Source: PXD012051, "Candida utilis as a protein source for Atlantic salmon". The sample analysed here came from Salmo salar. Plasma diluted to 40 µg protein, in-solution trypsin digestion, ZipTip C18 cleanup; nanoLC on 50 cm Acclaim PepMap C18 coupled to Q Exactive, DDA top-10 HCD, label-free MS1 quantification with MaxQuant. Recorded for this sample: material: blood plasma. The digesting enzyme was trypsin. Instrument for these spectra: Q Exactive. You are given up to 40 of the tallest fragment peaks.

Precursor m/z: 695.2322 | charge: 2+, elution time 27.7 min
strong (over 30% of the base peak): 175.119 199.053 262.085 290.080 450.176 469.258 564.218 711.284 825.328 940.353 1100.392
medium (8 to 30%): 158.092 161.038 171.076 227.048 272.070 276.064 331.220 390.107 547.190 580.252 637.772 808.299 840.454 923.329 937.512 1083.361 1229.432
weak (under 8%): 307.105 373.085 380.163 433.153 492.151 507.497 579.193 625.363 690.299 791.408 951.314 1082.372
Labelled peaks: y1 (175.119), y3 (450.176), y4 (564.218), y5 (711.284), y6 (825.328), y7 (940.353), y8 (1100.392), y9 (1229.432), b2 (290.080), y1-NH3 (158.092), y3-NH3 (433.153), y4-NH3 (547.190), y6-NH3 (808.299), y7-NH3 (923.329), y8-H2O (1082.372), y8-NH3 (1083.361), b2-H2O (272.070), a2 (262.085), internal C[+57.0215]D (276.064), internal C[+57.0215]DN (390.107)
Suggested sequence: C[+57.0215]EC[+57.0215]DNFNC[+57.0215]DR
Est. probability: 99%
Modified residues: carbamidomethylation on C1, carbamidomethylation on C3 and carbamidomethylation on C8 | Chemical formula: C51H76N18O22S3 | Calculated monoisotopic mass: 1388.4544 Da | Share of listed intensity explained: 75% | Cleavages seen: 8 of 9 | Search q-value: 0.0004 | Neutral mass: 1388.450 Da